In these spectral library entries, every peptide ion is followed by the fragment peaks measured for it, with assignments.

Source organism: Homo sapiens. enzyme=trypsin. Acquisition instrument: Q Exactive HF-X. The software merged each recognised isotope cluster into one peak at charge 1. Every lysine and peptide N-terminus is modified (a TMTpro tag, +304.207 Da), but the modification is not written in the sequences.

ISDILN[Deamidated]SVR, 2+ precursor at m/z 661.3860
110.072/17%
112.087/4% "imm. R-NH3"
115.087/2%
116.071/4%
120.081/11%
136.076/3%
158.092/9% "y1-NH3+"
159.113/7% "SV-CO internal"
175.119/49% "y1+"
187.108/6% "SV internal"
229.118/3% "DI internal"
230.170/11%
233.180/3%
252.134/2%
257.161/4% "y2-NH3+"
274.187/5% "y2+"
284.124/2%
300.439/2%
305.214/12% "whole tag"
316.150/5% "SDI internal"
323.225/8%
331.209/2%
335.204/7%
343.209/3% "y3-H2O+"
344.193/4% "y3-NH3+"
361.219/87% "y3+"
390.304/8% "a1+"
397.210/2%
402.738/2%
404.283/4%
418.298/13% "b1+"
429.235/2% "SDIL internal"
451.320/9%
459.220/6% "y4-NH3+"
476.247/6% "y4+"
505.330/3% "b2+"
541.342/3%
549.285/5%
572.304/2% "y5-NH3+"
589.332/3% "y5+"
620.358/29% "b3+"
702.415/47% "y6+"
733.442/20% "b4+"
793.410/3%
800.415/3% "y7-NH3+"
817.442/4% "y7+"
846.527/4% "b5+"
904.475/11% "y8+"
921.466/3%
961.553/13% "b6+"
1030.575/3% "b7-H2O+"
1048.586/3% "b7+"
1071.570/2%
1089.589/3%
1092.599/3%
1130.611/3%
1141.613/5%
1143.605/13%
1148.624/21%
1160.628/89%
1165.644/100%
1188.620/4%
1192.633/4%
1321.766/54% "parent+"
Certainty: secure

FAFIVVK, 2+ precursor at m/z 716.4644
110.072/42%
112.087/4%
120.081/52% "imm. F"
136.076/11%
169.134/5%
171.113/3%
175.119/23%
175.156/5%
179.170/4%
185.092/4%
215.139/4%
219.113/6% "AF internal"
229.118/4%
230.170/41%
232.177/11%
233.180/18%
235.108/4%
248.194/4%
261.160/5% "FI internal"
288.203/27%
300.436/5%
300.450/11%
305.214/48% "whole tag"
309.196/4%
312.155/8%
323.225/18%
332.197/10% "AFI internal"
360.686/8%
372.195/4%
376.289/4%
388.288/13%
390.303/4%
393.224/5%
394.250/4%
404.283/10%
417.228/4%
418.299/10%
424.288/27% "a1+"
429.234/4%
436.254/4%
451.320/88% "y1+"
452.283/63% "b1+"
475.321/7%
495.324/5% "a2+"
523.321/61% "b2+"
550.389/46% "y2+"
564.404/4%
588.406/15%
642.394/26% "a3+"
649.457/44% "y3+"
670.390/100% "b3+"
698.317/3%
755.478/14% "a4+"
762.541/15% "y4+"
783.474/81% "b4+"
854.549/4% "a5+"
882.543/75% "b5+"
909.611/17% "y5+"
980.648/13% "y6+"
981.608/21% "b6+"
1127.718/8%
1270.799/12%
1271.782/30%
1275.798/44%
Certainty: secure

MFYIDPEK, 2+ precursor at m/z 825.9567
110.072/3%
120.081/2% "imm. F"
136.076/2% "imm. Y"
173.150/2%
178.167/1%
179.170/1%
227.103/1% "PE internal"
230.171/18%
232.177/3%
233.180/6%
248.194/1%
283.144/3% "FY-CO internal"
291.182/1%
300.450/1%
304.231/1%
305.214/18% "whole tag"
311.139/2% "FY internal"
323.225/2%
360.257/1%
373.209/2%
388.288/4%
392.182/1% "YID internal"
408.260/12% "a1+"
436.256/40% "b1+"
445.244/1%
448.253/3%
451.321/29% "y1+"
516.280/3%
517.279/6%
520.289/2%
522.297/3%
523.297/3%
539.251/1% "FYID internal"
555.329/6% "a2+"
562.354/1% "y2-H2O+"
580.363/5% "y2+"
583.325/28% "b2+"
590.348/1%
659.406/2% "y3-H2O+"
676.416/2%
677.417/100% "y3+"
718.393/13% "a3+"
746.388/34% "b3+"
792.444/13% "y4+"
831.477/5% "a4+"
859.472/14% "b4+"
905.529/4% "y5+"
973.499/1%
974.499/55% "b5+"
1068.592/3% "y6+"
1200.596/2% "b7+"
1215.659/4% "y7+"
1346.703/1%
1421.741/1%
1489.773/7%
1494.783/13%
1650.907/9% "parent+"
Certainty: secure

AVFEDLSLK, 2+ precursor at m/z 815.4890
110.072/34%
120.081/22% "imm. F"
136.076/9%
158.093/5%
167.082/5%
173.150/5%
175.119/16%
175.157/5%
179.170/7%
217.134/4%
227.103/5%
230.171/51%
232.177/12%
233.180/21%
245.129/4%
247.144/5% "VF internal"
288.203/21%
300.444/7%
305.214/45% "whole tag"
323.225/30%
348.257/27% "a1+"
376.252/98% "b1+"
376.289/4%
388.288/10%
392.145/7% "FED internal"
404.284/8%
406.263/6%
418.300/6%
447.326/13% "a2+"
450.318/5%
451.321/91% "y1+"
475.321/69% "b2+"
550.389/6%
564.405/36% "y2+"
594.394/8% "a3+"
622.390/28% "b3+"
633.427/4% "y3-H2O+"
651.437/42% "y3+"
723.435/7% "a4+"
736.452/4%
751.431/24% "b4+"
764.521/40% "y4+"
776.485/5%
806.479/4% "parent-H2O++"
866.459/100% "b5+"
879.549/20% "y5+"
951.549/7% "a6+"
959.501/4%
979.544/38% "b6+"
1008.590/11% "y6+"
1038.584/8% "a7+"
1048.565/20% "b7-H2O+"
1066.575/33% "b7+"
1155.660/25% "y7+"
1161.646/14% "b8-H2O+"
1179.663/4% "b8+"
1254.726/11% "y8+"
1325.764/9%
1400.808/7%
1450.822/7%
1455.824/7%
1468.837/62%
1473.851/84%
1629.975/65% "parent+"
Certainty: secure